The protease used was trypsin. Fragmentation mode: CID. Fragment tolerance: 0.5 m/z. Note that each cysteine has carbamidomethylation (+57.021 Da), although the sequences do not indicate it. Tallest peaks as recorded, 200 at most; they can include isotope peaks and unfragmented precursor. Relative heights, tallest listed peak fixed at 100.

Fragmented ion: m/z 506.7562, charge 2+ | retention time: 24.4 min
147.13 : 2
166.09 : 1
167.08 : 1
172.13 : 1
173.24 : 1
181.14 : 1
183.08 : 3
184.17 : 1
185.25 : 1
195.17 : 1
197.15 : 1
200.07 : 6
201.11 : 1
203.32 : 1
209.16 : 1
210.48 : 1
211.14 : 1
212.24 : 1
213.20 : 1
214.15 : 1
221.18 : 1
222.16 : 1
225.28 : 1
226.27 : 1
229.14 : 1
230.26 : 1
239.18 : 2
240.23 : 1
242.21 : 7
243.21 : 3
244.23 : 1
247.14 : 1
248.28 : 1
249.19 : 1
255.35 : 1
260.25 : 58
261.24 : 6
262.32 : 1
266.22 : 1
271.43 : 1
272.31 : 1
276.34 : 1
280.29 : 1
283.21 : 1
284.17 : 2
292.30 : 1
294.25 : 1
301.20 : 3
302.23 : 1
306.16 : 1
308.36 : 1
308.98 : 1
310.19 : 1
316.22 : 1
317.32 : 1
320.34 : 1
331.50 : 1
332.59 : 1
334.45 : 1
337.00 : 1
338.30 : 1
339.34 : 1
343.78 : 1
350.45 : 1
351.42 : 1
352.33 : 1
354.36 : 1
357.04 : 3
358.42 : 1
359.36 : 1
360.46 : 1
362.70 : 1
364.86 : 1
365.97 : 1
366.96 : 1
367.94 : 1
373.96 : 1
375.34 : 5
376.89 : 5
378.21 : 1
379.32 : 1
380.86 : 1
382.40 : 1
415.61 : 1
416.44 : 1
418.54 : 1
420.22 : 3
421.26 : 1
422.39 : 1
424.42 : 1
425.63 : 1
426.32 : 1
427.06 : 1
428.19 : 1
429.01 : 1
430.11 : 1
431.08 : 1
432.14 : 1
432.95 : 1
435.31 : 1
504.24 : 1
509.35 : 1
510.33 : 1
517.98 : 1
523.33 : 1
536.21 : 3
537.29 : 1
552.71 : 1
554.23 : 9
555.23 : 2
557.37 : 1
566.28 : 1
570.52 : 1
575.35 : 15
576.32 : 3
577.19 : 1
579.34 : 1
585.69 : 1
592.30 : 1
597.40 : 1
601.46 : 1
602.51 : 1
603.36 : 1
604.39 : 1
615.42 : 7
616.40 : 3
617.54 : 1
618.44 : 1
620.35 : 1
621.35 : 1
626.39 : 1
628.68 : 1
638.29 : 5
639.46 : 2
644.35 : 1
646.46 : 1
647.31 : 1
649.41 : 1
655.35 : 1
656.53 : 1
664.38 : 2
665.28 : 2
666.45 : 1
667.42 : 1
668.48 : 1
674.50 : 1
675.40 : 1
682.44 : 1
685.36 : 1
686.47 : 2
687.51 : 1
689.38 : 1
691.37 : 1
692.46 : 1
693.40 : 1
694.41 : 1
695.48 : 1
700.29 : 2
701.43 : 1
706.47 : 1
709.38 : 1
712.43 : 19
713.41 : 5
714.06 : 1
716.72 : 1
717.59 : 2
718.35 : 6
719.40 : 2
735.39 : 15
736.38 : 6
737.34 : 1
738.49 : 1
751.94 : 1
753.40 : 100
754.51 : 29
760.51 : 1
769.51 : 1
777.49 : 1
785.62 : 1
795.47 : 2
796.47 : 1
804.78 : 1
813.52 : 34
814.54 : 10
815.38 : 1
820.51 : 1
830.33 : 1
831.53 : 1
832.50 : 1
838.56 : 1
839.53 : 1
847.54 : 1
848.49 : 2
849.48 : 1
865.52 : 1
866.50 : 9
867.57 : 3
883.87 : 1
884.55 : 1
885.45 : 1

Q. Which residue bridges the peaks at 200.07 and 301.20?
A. They sit 101.13 apart, and that matches threonine (T) (residue mass 101.05).

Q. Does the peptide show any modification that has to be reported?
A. None to report.

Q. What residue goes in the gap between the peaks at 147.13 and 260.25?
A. Taking the difference yields 113.12, in agreement with leucine or isoleucine (L/I), residue mass 113.08.

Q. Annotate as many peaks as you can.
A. 147.13: y1 | 183.08: b2-17 | 200.07: b2 | 242.21: y2-18 | 260.25: y2 | 301.20: b3 | 375.34: y3 | 420.22: b4-18 | 575.35: y5 | 576.32: y5 isotope | 638.29: b6 | 639.46: b6 isotope | 712.43: y6 | 713.41: y6 isotope | 735.39: b7-18 | 753.40: b7 | 754.51: b7 isotope | 813.52: y7 | 814.54: y7 isotope | 848.49: b8-18 | 849.48: b8-18 isotope | 866.50: b8 | 867.57: b8 isotope

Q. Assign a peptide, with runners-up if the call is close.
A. {"AQTHAEDLK": 0.99}

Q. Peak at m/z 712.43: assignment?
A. m/z 712.43, ion y6, the last 6 residues (HAEDLK), charge 1+.